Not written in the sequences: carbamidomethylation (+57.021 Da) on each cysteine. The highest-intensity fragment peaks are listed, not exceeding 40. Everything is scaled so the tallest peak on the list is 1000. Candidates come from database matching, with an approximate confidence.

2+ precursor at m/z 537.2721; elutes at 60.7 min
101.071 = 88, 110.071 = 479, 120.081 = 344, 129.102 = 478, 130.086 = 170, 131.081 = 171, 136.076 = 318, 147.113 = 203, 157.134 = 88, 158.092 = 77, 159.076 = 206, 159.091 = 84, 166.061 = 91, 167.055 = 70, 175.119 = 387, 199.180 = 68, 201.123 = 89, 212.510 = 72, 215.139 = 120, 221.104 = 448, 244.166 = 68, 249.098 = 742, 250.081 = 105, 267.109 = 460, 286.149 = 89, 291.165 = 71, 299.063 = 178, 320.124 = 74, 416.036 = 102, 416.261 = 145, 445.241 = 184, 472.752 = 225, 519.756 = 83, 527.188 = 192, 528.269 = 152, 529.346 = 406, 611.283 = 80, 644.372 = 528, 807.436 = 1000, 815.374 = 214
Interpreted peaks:
175.12: y1 +R
416.26: y3 +LQ
529.35: y4 +L
644.37: y5 +D
807.44: y6 +Y
472.75: y7(2+) +H
267.11: b2 +EH
158.09: y1-NH3
286.15: y2-NH3
249.10: b2-H2O
527.19: b4-H2O
528.27: precursor-H2O(2+)
101.07: Imm-Q
110.07: Imm-H
136.08: Imm-Y
Likeliest peptide: EHYDLLQR
How sure: confident, 99%
Elemental formula: C47H72N14O15 | Mass error: -0.5 ppm | Matched intensity: 58% | Cleavages seen: 6 of 7 | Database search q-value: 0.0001 | Protein match: Mitogen-activated protein kinase kinase kinase kinase 1 (Map4k1, P70218) | Protein's organism: Mus musculus | Measured neutral mass: 1072.530 Da | Stretches of unproven order: L6-Q7

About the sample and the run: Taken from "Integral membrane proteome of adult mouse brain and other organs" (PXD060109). The sample was obtained from Mus musculus. Conditions of this sample: genotype: wild type; material: spleen; extract: integral membrane fraction (carbonate-extracted); time: adult. Digestion of the proteins employed trypsin.